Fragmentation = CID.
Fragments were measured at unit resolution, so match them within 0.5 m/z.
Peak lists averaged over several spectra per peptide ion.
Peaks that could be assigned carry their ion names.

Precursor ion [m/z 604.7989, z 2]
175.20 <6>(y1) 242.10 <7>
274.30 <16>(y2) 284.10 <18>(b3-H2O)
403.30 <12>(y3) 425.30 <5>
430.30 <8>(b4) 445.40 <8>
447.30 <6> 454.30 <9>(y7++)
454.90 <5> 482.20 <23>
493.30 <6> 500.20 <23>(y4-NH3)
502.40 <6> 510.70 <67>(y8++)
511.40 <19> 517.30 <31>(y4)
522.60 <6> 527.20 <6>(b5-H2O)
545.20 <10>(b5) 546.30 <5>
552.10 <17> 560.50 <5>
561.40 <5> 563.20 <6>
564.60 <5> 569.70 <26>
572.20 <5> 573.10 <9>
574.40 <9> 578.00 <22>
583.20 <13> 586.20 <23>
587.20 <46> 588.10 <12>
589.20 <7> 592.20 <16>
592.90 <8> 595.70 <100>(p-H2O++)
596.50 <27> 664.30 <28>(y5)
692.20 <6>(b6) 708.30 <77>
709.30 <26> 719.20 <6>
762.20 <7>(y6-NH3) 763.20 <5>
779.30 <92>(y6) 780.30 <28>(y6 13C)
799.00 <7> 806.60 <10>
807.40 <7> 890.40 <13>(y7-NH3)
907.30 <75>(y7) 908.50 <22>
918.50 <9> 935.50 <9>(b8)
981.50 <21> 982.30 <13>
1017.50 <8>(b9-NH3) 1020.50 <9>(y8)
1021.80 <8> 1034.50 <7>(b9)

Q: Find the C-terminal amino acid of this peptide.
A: Arginine, symbol R.

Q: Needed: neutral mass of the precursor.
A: 1207.583 Da, obtained as 2 × (m/z − 1.00728).

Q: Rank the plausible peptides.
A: STIQDFNEVR [99%]